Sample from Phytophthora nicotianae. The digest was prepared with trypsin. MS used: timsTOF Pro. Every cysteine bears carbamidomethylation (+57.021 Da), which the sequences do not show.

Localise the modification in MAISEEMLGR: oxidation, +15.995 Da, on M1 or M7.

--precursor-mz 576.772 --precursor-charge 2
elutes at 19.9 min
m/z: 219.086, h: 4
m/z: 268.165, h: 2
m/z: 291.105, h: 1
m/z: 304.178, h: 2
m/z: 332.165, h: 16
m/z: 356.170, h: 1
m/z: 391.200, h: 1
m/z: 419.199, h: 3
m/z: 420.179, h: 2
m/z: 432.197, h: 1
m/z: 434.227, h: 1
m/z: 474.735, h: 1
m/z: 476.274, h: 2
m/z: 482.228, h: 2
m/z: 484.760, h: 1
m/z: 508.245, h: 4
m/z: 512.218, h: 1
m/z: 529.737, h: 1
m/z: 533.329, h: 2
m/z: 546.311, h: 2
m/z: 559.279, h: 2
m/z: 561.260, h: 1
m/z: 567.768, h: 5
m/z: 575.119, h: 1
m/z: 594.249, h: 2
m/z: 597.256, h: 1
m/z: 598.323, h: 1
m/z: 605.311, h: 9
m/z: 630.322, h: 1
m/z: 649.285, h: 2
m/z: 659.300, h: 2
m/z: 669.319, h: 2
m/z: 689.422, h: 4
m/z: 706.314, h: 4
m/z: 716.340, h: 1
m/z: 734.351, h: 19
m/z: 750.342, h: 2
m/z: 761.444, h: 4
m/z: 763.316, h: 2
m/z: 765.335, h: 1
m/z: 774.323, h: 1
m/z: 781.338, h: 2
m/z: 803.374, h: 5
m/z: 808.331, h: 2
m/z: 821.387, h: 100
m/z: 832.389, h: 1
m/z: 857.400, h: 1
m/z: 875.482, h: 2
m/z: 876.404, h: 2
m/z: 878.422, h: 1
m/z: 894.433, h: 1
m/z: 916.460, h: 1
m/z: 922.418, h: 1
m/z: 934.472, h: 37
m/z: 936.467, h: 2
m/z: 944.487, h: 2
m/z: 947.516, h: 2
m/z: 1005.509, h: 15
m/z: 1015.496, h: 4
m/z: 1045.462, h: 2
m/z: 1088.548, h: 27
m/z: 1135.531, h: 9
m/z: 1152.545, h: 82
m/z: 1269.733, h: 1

The residue carrying it is M1: M[+15.9949]AISEEMLGR. Modification at M1 explains y6 at 734.351, y7 at 821.387 and y8 at 934.472; modification at M7 does not.

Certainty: 99%
Assignments: 268.165 (b3-CH4SO); 332.165 (b3); 391.200 (a4); 419.199 (b4); 567.768 (prec-H2O(2+)); 605.311 (y5); 716.340 (y6-H2O); 734.351 (y6); 803.374 (y7-H2O); 808.331 (b7); 821.387 (y7); 916.460 (y8-H2O); 934.472 (y8); 1005.509 (y9); 1152.545 (prec)